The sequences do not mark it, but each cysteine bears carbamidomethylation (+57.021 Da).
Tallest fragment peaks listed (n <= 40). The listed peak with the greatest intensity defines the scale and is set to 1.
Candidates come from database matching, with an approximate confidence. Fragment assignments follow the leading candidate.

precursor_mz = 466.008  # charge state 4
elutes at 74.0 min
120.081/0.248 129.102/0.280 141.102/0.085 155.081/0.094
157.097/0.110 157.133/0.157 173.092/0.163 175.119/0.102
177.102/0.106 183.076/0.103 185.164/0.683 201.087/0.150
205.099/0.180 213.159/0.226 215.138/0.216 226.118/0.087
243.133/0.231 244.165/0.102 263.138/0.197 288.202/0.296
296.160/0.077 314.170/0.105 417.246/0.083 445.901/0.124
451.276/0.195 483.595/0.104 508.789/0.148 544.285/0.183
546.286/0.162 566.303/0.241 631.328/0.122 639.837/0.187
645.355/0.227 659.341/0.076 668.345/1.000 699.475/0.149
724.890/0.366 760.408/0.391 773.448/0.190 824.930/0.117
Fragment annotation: 120.081 [imm F], 173.092 [EA-CO internal], 175.119 [y1], 183.076 [EA-H2O internal], 185.164 [a2], 201.087 [EA internal], 213.159 [b2], 215.138 [LE-CO internal], 243.133 [LE internal], 288.202 [y2], 296.160 [LEA-H2O internal], 314.170 [LEA internal], 417.246 [y3], 445.901 [y11+++], 451.276 [y7++], 483.595 [y12+++], 508.789 [y8++], 546.286 [y4], 566.303 [y9++], 631.328 [y10-NH3++], 639.837 [y10++], 645.355 [y5], 659.341 [y11-H2O++], 668.345 [y11++], 724.890 [y12++], 760.408 [y13++], 773.448 [y6], 824.930 [y14++]
First choice: VLEALGFDDKKVEEIR
Confidence: near certain, 99%
Alternative assignments: none found
Modifications: none
Chemical formula: C83H137N21O27
Theoretical neutral mass: 1859.9993 Da
Share of listed intensity explained: 79%
Bonds covered: 14 of 15
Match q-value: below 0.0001
Protein: Clp R domain-containing protein (AXG93_1467s1190, A0A176WK36)
Position in protein: 227-242
Species: Marchantia polymorpha
Observed mass: 1860.003 Da
Order not fixed by the main ion series: V1-L2

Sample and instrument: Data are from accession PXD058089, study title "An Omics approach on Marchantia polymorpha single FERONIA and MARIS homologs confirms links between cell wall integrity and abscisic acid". This one is from Marchantia polymorpha. Conditions of this sample: run type: fraction series; material: thallus with rhizoids; pooled conditions: Tak-1, Tak-2, Mpfer-1, Mpmri-1; extract: strong cation exchange fractionation; fraction: SCX fraction 8. enzyme=trypsin. Recorded with HCD fragmentation (instrument: Q Exactive Plus).